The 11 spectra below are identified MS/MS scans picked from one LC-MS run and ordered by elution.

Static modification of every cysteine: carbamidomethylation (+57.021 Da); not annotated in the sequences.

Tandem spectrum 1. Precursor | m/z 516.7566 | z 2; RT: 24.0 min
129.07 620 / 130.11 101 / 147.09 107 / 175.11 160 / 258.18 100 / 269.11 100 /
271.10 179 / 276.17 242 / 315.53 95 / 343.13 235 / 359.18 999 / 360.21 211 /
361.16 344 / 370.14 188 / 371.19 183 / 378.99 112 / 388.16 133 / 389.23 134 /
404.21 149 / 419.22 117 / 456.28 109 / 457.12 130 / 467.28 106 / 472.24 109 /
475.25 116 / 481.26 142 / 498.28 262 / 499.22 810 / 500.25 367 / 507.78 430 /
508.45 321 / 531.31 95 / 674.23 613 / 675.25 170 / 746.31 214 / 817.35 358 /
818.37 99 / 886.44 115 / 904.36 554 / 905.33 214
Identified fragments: 359.18 -> y3 | 674.23 -> b8 | 904.36 -> y10 | 507.78 -> p-18^2+ | 817.35 -> y9 | 905.33 -> y10 iso1 | 746.31 -> y8 | 360.21 -> y3 iso1 | 675.25 -> b8 iso1 | 175.11 -> y1 | 457.12 -> y4-17 | 456.28 -> y4-18 | 269.11 -> b3-18 | 818.37 -> y9 iso1 | 531.31 -> y5
Ranking:
  KSASGAGDPSR (very strong)
Theoretical neutral mass: 1031.4996 Da; Species: Mus musculus

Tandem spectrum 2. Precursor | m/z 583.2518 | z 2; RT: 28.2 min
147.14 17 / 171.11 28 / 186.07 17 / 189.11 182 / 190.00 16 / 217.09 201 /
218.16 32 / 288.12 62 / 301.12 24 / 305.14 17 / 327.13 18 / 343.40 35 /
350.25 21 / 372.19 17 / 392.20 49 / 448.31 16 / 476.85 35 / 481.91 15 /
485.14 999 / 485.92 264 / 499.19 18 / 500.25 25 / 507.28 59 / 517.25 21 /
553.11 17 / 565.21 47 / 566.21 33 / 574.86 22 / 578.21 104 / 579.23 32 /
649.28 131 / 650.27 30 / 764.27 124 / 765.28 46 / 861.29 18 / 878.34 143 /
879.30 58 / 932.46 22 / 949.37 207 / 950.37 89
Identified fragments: 949.37 -> y10 | 217.09 -> b2 | 189.11 -> a2 | 878.34 -> y9 | 649.28 -> y7 | 764.27 -> y8 | 578.21 -> y6 | 950.37 -> y10 iso1 | 507.28 -> y5 | 879.30 -> y9 iso1 | 392.20 -> y4 | 765.28 -> y8 iso1 | 218.16 -> y2 | 579.23 -> y6 iso1 | 650.27 -> y7 iso1 | 500.25 -> b5-17 | 932.46 -> y10-17 | 517.25 -> b5 | 499.19 -> b5-18 | 147.14 -> y1 | 305.14 -> y3
Ranking:
  SEANDAADSSAK (very strong)
Theoretical neutral mass: 1164.4895 Da; Species: Mus musculus

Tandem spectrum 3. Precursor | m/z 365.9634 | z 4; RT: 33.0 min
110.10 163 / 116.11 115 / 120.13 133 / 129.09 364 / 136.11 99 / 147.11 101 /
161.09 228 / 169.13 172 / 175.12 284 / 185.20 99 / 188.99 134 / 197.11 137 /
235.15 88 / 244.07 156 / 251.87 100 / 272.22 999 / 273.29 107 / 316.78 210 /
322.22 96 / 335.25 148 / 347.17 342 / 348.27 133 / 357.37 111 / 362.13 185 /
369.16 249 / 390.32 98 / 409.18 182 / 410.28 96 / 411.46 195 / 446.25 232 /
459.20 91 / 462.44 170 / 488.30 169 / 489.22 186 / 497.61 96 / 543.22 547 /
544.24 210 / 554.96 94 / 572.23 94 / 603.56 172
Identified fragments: 272.22 -> y5^2+ | 543.22 -> y5 | 175.12 -> y1 | 409.18 -> b7^2+ | 120.13 -> imm. F | 459.20 -> y8^2+ or a4
Ranking:
  ILFIGCITAPTVR (strong)
Theoretical neutral mass: 1459.8221 Da

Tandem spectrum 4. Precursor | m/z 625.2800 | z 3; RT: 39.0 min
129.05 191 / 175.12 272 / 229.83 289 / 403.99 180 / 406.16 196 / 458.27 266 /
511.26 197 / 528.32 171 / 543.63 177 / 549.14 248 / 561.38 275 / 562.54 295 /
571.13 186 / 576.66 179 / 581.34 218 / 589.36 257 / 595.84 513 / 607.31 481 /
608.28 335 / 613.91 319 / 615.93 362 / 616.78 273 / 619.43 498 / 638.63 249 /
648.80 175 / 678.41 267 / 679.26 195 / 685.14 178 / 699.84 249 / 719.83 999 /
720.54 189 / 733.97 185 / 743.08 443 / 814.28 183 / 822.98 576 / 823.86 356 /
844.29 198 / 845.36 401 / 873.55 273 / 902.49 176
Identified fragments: 822.98 -> y14^2+ | 619.43 -> p-18^3+ | 743.08 -> y13^2+ | 873.55 -> y15^2+ | 678.41 -> y12^2+ | 549.14 -> y14^3+ | 129.05 -> b2 | 733.97 -> y13-18^2+
Ranking:
  AGTCEDRTPGNTSWHGK (strong)
Theoretical neutral mass: 1872.8173 Da; Species: Mus musculus

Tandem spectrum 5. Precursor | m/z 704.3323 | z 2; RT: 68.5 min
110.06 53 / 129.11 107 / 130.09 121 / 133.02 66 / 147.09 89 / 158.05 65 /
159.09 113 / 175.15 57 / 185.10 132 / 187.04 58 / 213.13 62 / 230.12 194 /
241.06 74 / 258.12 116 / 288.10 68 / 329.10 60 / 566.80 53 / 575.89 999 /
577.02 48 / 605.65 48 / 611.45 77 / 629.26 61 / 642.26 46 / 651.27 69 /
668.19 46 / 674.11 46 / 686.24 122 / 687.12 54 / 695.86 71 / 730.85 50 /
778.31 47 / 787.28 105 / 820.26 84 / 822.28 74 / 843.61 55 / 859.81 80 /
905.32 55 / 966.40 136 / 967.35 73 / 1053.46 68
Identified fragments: 575.89 -> y11^2+ | 230.12 -> a2 | 966.40 -> y9 | 130.09 -> y1-17 | 258.12 -> b2 | 129.11 -> y1-18 | 147.09 -> y1 | 611.45 -> y12^2+ | 241.06 -> b2-17 | 822.28 -> y7 | 967.35 -> y9 iso1 | 1053.46 -> y10 | 566.80 -> y11-18^2+
Ranking:
  WAPSGSSCSELVK (very strong)
Theoretical neutral mass: 1406.6500 Da; Species: Mus musculus

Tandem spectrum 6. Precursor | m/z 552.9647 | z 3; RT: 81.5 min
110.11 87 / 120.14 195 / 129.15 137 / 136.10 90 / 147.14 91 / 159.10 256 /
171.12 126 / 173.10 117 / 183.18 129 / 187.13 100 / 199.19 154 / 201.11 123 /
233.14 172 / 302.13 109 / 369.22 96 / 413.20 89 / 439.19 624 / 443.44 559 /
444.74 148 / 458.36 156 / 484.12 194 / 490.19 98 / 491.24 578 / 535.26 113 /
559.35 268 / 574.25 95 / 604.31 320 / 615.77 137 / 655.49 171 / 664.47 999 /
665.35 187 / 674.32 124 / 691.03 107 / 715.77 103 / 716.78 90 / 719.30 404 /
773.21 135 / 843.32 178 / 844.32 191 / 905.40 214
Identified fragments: 664.47 -> y12^2+ | 443.44 -> y12^3+ | 559.35 -> y10^2+ | 655.49 -> y12-18^2+ | 458.36 -> y4 or y8^2+ | 615.77 -> y11^2+ | 674.32 -> y6 | 302.13 -> a3
Ranking:
  ESIPLSDLKSEVSPR (strong)
Theoretical neutral mass: 1655.8730 Da; Species: Mus musculus

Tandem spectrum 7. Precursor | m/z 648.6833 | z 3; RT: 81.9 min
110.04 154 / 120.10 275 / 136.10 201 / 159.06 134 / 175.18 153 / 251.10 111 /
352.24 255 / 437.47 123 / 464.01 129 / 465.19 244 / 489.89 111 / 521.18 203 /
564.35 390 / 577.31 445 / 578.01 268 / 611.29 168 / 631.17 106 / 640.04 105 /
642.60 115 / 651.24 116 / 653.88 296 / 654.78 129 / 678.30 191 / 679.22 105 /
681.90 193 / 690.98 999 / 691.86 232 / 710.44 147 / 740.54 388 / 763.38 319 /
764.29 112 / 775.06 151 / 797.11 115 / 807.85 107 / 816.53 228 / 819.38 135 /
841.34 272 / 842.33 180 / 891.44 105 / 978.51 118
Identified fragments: 690.98 -> y12^2+ | 577.31 -> y15^3+ | 564.35 -> b5 | 740.54 -> y13^2+ | 763.38 -> y6 | 120.10 -> imm. F | 352.24 -> b3 | 465.19 -> b4 | 521.18 -> y4 | 611.29 -> y16^3+ | 110.04 -> imm. H | 175.18 -> y1 | 819.38 -> b8 | 978.51 -> y8 | 797.11 -> y14^2+ | 642.60 -> y11^2+ | 764.29 -> y6 iso1 | 489.89 -> y8^2+ | 891.44 -> y7
Ranking:
  ITHLVPGTFSQLESMKR (very strong)
Theoretical neutral mass: 1943.0299 Da; Species: Mus musculus

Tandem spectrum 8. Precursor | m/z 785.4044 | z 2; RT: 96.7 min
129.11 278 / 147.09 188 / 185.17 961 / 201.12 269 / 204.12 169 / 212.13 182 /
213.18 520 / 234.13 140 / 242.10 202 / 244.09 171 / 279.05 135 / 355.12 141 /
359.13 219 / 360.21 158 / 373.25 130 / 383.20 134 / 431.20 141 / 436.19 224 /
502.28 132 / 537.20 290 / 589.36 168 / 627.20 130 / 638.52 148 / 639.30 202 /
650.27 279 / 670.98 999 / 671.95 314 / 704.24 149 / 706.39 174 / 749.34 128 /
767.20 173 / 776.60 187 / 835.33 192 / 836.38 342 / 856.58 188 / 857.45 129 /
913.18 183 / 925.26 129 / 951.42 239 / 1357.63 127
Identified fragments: 185.17 -> a2 | 213.18 -> b2 | 836.38 -> y8 | 537.20 -> y5 | 650.27 -> y6 | 951.42 -> y9 | 436.19 -> y4 | 776.60 -> p-18^2+ | 706.39 -> a7 | 234.13 -> y2 | 383.20 -> b4-18 | 373.25 -> a4 | 749.34 -> y7 | 1357.63 -> y13
Ranking:
  VLSTAFDSVLTSDKS (very strong)
Theoretical neutral mass: 1568.7934 Da; Species: Mus musculus

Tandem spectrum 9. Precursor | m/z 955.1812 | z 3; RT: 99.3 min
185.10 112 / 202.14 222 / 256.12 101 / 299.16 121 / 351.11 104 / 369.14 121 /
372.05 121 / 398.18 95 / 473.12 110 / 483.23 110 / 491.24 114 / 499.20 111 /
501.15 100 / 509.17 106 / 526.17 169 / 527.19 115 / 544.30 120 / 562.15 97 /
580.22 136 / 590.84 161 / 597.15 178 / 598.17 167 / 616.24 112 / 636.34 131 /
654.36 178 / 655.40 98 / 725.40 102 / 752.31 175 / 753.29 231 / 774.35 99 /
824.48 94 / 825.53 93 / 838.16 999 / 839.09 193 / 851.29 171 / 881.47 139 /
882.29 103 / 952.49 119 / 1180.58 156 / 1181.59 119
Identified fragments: 202.14 -> b2 | 590.84 -> y11^2+ | 1180.58 -> y11 | 881.47 -> y17^2+ | 544.30 -> b6-18 | 1181.59 -> y11 iso1 | 491.24 -> b5 | 185.10 -> b2-17 | 774.35 -> y7 | 562.15 -> b6
Ranking:
  NSSTTAAPLGTTLAVQAVPTAHSIVQATR (strong)
Theoretical neutral mass: 2862.5199 Da; Species: Mus musculus

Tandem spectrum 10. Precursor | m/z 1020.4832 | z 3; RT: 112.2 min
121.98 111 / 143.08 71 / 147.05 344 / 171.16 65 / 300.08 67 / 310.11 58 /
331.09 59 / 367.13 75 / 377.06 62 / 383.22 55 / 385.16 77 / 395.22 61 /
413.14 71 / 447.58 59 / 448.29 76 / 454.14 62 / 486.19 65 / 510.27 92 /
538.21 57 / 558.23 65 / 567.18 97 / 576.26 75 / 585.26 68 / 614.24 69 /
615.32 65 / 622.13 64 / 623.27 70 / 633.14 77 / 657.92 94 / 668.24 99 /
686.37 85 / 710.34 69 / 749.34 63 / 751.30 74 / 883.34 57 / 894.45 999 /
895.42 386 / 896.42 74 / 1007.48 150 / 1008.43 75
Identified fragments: 894.45 -> y8 | 895.42 -> y8 iso1 | 147.05 -> y1 | 1007.48 -> y9 | 668.24 -> b7-18 | 510.27 -> y4 | 686.37 -> b7 | 1008.43 -> y9 iso1 | 143.08 -> a2 | 623.27 -> y5 | 710.34 -> y6 | 300.08 -> b3 | 486.19 -> b5 | 171.16 -> b2 | 310.11 -> y2
Ranking:
  GLEGESLGCSGSSEAGSSGTLEIPSSLSLYK (strong)
Theoretical neutral mass: 3058.4289 Da; Species: Mus musculus

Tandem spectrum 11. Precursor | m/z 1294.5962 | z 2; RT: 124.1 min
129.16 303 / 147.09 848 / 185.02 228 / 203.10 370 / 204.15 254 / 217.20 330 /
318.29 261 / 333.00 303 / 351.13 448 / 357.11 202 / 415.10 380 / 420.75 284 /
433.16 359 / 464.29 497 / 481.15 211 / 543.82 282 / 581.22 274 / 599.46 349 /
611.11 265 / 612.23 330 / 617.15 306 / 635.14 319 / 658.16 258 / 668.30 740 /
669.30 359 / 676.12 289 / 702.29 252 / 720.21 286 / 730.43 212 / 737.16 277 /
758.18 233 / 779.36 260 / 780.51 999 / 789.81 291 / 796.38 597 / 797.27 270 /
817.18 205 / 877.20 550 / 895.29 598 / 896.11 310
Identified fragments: 147.09 -> y1 | 668.30 -> y6 | 895.29 -> y8 | 796.38 -> y7 | 877.20 -> b8 | 464.29 -> y4 | 351.13 -> y3 | 203.10 -> b2 | 669.30 -> y6 iso1 | 635.14 -> b6 | 896.11 -> y8 iso1 | 617.15 -> b6-18 | 720.21 -> a7 | 797.27 -> y7 iso1 | 779.36 -> y7-17 | 185.02 -> b2-18
Ranking:
  TTTDTDIENETEVDEVQGFLFGK (very strong)
Theoretical neutral mass: 2587.1813 Da; Species: Mus musculus

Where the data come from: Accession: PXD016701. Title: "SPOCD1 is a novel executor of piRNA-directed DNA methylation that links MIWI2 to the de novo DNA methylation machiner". The sample was prepared from Mus musculus. Recorded for this sample: material: foetal testis; time: embryonic day 16.5; genotype: Spocd1 HA-tagged (Spocd1HA/+); treatment: benzonase; extract: anti-HA immunoprecipitation. Digestion of the proteins employed trypsin. Acquisition: HCD on Orbitrap Fusion Lumos. Fragment masses are of low resolution, good to about 0.5 m/z.